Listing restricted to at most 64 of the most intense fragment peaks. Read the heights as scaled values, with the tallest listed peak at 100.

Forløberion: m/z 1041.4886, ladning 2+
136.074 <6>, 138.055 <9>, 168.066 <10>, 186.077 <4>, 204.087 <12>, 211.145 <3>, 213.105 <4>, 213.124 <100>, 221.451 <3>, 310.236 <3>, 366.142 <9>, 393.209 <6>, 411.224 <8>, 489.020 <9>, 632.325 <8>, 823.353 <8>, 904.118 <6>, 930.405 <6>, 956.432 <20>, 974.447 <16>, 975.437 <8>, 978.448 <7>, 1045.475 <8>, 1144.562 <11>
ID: APPSYEETVAVNSYYPTPP
Assignment confidence: 90%
Also possible: none found
Modified residues: none
Chemical formula: C96H136N20O32
Precursor error: -0.1 ppm
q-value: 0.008
Protein's organism: Homo sapiens
Precursor neutral mass: 2080.963 Da
Stretches of unproven order: A1-V9, N12-Y15, P16-T17
Peak labels: 136.074 imm(Y); 213.124 y2; 393.209 y4-H2O; 411.224 y4; 956.432 b9-H2O; 974.447 b9; 1045.475 b10; 1144.562 b11

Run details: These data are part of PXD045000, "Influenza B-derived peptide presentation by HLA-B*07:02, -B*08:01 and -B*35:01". Species of origin: Homo sapiens. Sample details: strain: C1R.B*07:02; material: B-lymphoblastoid cells; genotype: transfected with HLA-B*07:02; treatment: uninfected; extract: HLA class I peptides immunopurified with W6/32 antibody; fraction: pool 8. These peptides were analyzed without prior protease digestion. Measurements were performed with Q Exactive as the instrument.